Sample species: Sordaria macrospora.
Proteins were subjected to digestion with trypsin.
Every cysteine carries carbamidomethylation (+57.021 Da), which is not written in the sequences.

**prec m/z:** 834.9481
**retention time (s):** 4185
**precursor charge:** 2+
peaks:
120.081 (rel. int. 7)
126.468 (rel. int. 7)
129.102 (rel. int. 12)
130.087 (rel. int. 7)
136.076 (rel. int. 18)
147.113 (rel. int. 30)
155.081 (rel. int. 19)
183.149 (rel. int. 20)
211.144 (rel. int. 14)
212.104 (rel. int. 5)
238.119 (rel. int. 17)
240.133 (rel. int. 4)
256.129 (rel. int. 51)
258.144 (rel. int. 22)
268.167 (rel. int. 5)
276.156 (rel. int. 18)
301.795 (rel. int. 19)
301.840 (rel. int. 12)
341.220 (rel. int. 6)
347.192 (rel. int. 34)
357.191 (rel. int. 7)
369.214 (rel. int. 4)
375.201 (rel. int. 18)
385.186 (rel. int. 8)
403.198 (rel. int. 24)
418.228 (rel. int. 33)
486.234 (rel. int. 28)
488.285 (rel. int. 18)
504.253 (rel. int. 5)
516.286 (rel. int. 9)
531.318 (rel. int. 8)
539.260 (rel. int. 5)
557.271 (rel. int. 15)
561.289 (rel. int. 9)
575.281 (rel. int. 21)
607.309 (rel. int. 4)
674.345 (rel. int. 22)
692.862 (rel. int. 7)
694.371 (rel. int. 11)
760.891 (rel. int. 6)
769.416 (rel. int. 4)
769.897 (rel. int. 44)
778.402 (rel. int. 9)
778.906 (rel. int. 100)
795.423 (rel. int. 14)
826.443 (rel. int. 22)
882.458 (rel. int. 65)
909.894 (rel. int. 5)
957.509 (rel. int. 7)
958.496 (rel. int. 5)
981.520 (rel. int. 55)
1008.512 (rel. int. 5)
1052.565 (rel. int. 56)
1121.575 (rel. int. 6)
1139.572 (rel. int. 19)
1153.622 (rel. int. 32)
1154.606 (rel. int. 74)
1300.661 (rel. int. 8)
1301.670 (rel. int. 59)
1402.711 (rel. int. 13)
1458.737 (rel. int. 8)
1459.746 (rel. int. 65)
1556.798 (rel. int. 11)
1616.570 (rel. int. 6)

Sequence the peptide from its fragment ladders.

The precursor is at m/z 834.9481, its charge is 2+, and its neutral mass is 1667.882 Da.

y series read C-terminus first; origin at water plus a proton (19.018):
y1 147.113: +128.095 = K
y2 276.156: +129.043 = E
y3 347.192: +71.036 = A
y4 418.228: +71.036 = A
y5 531.318: +113.090 = L/I
y6 694.371: +163.053 = Y
y7 795.423: +101.052 = T
y8 882.458: +87.035 = S
y9 981.520: +99.062 = V
y10 1052.565: +71.045 = A
y11 1153.622: +101.057 = T
Gap from the last y ion to MH+: 515.27 = a stretch that the mass alone does not identify

b series from the N-terminal end, starting value H+ (1.007):
b2 211.144: +210.137 = a gap, perhaps L/I + P
b3 268.167: +57.023 = G
b4 369.214: +101.047 = T
b5 516.286: +147.072 = F

Reading, N- to C-terminus: <210.137>GTFTAVSTYLAAEK (unresolved stretches are given as masses). L is written for L/I.

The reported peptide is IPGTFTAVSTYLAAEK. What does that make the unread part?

IP accounts for the 210.137 gap (calc. 210.137).
Total: 1667.877 Da calculated, 1667.882 Da from the precursor.

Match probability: 99%
Identified fragments:
ion	m/z
imm. F	120.081
y1-H2O	129.102
y1-NH3	130.087
imm. Y	136.076
y1	147.113
int PG	155.081
a2	183.149
b2	211.144
int PGT-H2O	238.119
int PGT	256.129
y2-H2O	258.144
b3	268.167
y2	276.156
a4	341.220
y3	347.192
b4	369.214
int PGTF	403.198
y4	418.228
a5	488.285
b5	516.286
y5	531.318
int PGTFTA	575.281
y13-NH3^2+	692.862
y6	694.371
b8-H2O	769.416
y15-NH3^2+	769.897
y15^2+	778.402
y7	795.423
prec-NH3^2+	826.443
y8	882.458
b10-H2O	957.509
y9	981.520
y10	1052.565
y11	1153.622
y12	1300.661
y14	1458.737